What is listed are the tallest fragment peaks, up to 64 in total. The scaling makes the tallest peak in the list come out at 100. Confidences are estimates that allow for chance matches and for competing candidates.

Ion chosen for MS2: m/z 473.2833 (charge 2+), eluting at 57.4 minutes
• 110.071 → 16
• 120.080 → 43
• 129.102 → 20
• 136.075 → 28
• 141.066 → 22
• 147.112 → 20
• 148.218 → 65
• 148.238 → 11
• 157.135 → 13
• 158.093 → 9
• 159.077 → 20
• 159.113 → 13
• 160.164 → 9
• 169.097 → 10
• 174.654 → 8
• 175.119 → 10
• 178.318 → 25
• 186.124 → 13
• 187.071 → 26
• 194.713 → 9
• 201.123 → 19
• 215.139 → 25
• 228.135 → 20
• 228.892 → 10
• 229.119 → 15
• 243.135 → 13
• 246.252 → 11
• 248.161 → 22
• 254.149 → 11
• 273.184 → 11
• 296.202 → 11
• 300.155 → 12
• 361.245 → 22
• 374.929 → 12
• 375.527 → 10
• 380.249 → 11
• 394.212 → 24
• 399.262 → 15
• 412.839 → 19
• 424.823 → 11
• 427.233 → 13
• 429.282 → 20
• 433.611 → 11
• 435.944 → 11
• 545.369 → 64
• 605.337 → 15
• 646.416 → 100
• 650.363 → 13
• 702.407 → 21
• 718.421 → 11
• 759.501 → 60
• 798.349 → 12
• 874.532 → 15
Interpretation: ADLTAIITK - secure, 99%
Molecular formula: C42H76N10O14 | Calculated mass: 944.5542 Da | Matched intensity: 39% | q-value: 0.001 | Measured neutral mass: 944.552 Da | Peptide ends: one end was not made by the enzyme
Annotated peaks:
ion	m/z
y1-H2O	129.102
y1	147.112
a2	159.077
b2	187.071
y2	248.161
y5^2+	273.184
b3	300.155
y3	361.245
y7^2+	380.249
int(LTAI)	399.262
y5	545.369
y6	646.416
y7	759.501
y8	874.532

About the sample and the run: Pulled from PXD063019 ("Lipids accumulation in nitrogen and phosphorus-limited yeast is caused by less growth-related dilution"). Organisms in this study: Yarrowia lipolytica and Rhodotorula toruloides. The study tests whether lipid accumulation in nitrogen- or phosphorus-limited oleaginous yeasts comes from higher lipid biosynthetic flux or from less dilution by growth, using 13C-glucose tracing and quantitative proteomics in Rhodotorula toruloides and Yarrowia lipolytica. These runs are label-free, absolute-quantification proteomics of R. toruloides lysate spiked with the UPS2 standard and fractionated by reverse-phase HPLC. Experimental condition: strain: IFO0880; material: cells; method: label-free data-dependent acquisition, Orbitrap Fusion Lumos. Cleaved with trypsin. Fragmented by HCD.